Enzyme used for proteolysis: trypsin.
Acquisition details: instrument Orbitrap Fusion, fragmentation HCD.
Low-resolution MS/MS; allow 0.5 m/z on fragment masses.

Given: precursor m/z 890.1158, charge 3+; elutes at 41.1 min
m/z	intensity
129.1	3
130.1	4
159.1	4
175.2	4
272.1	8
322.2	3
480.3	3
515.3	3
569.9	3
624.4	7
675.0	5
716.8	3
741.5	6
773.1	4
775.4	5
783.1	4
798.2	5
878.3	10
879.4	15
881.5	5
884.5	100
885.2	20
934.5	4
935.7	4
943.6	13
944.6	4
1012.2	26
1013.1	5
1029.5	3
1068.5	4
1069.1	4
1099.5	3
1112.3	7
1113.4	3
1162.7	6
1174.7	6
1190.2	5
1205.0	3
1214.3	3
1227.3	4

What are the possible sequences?
QSETSIHQYLVDESAISRPPPSAR, 99%

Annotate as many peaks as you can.
175.2 (y1), 515.3 (b5-H2O), 569.9 (y11^2), 624.4 (y6), 741.5 (y14^2), 798.2 (y15^2), 879.4 (y16^2), 884.5 (parent-H2O^3), 934.5 (y17-H2O^2), 943.6 (y17^2), 1012.2 (y18^2), 1068.5 (y19^2), 1112.3 (y20^2), 1162.7 (y21^2), 1227.3 (y22^2)

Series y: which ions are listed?
y1, y6, y11, y14, y15, y16, y17, y18, y19, y20, y21 and y22.

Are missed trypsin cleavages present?
No missed cleavages.